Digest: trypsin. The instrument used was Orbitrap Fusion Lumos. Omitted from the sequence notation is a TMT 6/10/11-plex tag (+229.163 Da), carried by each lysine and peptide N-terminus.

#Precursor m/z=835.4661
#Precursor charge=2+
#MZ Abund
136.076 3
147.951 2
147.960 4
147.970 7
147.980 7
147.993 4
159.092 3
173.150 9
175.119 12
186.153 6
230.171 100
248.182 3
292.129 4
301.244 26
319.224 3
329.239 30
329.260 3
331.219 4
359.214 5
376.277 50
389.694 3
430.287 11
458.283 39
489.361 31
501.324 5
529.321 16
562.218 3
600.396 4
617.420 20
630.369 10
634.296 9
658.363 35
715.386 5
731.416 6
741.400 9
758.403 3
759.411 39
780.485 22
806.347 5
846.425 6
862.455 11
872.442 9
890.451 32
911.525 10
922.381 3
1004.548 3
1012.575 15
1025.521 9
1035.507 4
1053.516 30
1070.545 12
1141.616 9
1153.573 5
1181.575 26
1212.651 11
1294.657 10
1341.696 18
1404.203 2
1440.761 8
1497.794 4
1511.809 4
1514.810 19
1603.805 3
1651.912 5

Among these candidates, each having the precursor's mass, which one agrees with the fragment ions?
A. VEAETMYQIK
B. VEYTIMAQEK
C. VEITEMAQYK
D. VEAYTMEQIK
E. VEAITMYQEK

Answer: A (VEAETMYQIK).

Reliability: 99%
What each peak is:
376.277 → y1
489.361 → y2
617.420 → y3
780.485 → y4
911.525 → y5
1012.575 → y6
1141.616 → y7
1212.651 → y8
1341.696 → y9
329.239 → b1
458.283 → b2
529.321 → b3
658.363 → b4
759.411 → b5
890.451 → b6
1053.516 → b7
1181.575 → b8
1294.657 → b9
600.396 → y3-NH3
741.400 → b5-H2O
872.442 → b6-H2O
1035.507 → b7-H2O
301.244 → a1
430.287 → a2
501.324 → a3
630.369 → a4
731.416 → a5
862.455 → a6
1025.521 → a7
1153.573 → a8
292.129 → int YQ
136.076 → imm Y
230.171 → tag ion